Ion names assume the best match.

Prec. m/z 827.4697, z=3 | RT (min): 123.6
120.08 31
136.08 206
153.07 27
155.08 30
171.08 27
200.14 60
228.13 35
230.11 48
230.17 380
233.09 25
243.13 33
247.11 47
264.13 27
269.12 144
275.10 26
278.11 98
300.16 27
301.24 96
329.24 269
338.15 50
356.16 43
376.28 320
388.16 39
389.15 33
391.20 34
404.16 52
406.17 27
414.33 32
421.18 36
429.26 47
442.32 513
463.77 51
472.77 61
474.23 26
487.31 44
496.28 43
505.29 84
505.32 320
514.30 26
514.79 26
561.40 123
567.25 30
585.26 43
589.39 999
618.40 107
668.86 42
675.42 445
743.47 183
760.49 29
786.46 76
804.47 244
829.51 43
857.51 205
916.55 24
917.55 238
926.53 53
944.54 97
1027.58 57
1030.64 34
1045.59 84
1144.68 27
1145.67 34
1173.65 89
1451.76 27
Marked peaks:
imm F 120.08
imm Y 136.08
int. PG 155.08
int. NI-CO 200.14
int. NI 228.13
int. TQ 230.11
tag ion 230.17
int. LE 243.13
int. PGN 269.12
int. YN 278.11
int. LEG 300.16
a1 301.24
b1 329.24
int. PGNS 356.16
y1 376.28
int. YNI 391.20
int. QYN 406.17
a2 414.33
b2 442.32
y2-H2O 487.31
y2 505.32
a3 561.40
int. PGNSTQ 585.26
b3 589.39
y3 618.40
y4 675.42
b5 743.47
y5-H2O 786.46
y5 804.47
a6 829.51
b6 857.51
a7 916.55
y6 917.55
b7-H2O 926.53
b7 944.54
b8-H2O 1027.58
y7 1030.64
b8 1045.59
y8 1144.68
b9 1173.65
Candidates, best first:
* [TMT6plex]-VLFPGNSTQYNILEGLEK[TMT6plex] (confidence 0.99)
Mods: a TMT 6/10/11-plex tag on the N-terminus and a TMT 6/10/11-plex tag on K18
Elemental formula: C108[13C]8H184N24[15N]2O33
Share of listed intensity explained: 87%
Bond coverage: 16 of 17
Organism: Mus musculus
Precursor neutral mass: 2479.387 Da
Order not fixed by the main ion series: P4-G5

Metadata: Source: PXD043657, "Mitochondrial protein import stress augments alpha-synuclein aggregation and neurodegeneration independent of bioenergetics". The sample originates from Mus musculus. The sample: material: spinal cord, Triton X-100 insoluble fraction; extract: 0.5% Triton X-100 insoluble fraction. Protein cleavage by trypsin. The instrument in this experiment was Orbitrap Fusion Lumos.